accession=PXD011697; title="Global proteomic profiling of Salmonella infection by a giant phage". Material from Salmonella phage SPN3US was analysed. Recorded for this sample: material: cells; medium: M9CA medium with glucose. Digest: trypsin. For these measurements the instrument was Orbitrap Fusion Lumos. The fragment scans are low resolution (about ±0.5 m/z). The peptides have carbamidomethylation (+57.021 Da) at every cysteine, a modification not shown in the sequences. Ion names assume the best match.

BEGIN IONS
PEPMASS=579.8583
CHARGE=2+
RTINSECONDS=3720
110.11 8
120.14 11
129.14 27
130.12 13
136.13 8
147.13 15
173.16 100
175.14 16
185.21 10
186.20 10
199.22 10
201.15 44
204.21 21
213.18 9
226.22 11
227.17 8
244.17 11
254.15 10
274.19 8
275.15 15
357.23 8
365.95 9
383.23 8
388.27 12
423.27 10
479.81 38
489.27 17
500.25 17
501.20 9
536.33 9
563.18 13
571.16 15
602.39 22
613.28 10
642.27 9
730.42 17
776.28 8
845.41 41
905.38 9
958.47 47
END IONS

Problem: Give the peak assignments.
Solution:
147.13	y1
204.21	y2
275.15	y3
388.27	y4
489.27	y5
602.39	y6
730.42	y7
365.95	y7++
845.41	y8
423.27	y8++
958.47	y9
479.81	y9++
536.33	y10++
201.15	b2
173.16	a2
571.16	p-H2O++

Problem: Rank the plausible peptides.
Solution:
1. SIIDKLTLAGK (0.99)

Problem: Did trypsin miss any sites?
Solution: The chain stayed uncut after K5, which makes 1.

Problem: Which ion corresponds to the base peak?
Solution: The ion observed at m/z 173.16 is a2. It represents the first 2 residues (SI), charge 1+, minus CO.